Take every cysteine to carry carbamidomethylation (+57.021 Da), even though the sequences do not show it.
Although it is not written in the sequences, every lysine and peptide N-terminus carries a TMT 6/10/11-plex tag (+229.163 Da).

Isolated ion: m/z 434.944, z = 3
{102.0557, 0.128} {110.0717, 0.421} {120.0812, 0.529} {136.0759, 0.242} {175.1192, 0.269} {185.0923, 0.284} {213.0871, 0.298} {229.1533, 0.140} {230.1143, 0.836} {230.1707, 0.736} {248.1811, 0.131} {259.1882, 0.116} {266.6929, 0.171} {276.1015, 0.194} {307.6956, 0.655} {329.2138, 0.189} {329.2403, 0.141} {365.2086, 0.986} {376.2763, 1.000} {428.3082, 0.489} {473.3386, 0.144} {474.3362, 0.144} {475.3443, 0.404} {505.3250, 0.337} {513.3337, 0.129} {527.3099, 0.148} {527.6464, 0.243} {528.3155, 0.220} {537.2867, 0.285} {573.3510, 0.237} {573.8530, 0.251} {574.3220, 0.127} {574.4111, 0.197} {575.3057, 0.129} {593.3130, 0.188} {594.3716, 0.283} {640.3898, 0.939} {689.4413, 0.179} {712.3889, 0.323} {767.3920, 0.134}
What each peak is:
  376.2763 y1
  475.3443 y2
  574.4111 y3
  689.4413 y4
  307.6956 b3²⁺
  365.2086 b4²⁺
  712.3889 b4-NH3
  230.1707 cleaved tag
Sequence: RDIDVVK
Match probability: 95%
Lower-ranked matches: none in contention
Mods: only the fixed ones; Monoisotopic mass: 1301.8073 Da; Share of listed intensity explained: 34%; Bond coverage: 4 of 6; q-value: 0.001; Protein: Tektin-2 (Tekt2, Q6AYM2); Location: 124-130; Organism: Rattus norvegicus; Order not fixed by the main ion series: R1-I3

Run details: Sample source (organism): Rattus norvegicus. Sample details: material: adenohypophysis; multiplexed conditions: negative control and GnRH (gonadorelin) treated. The proteins had been digested by trypsin. The fragmentation method was HCD, and the measurements were made on Q Exactive HF.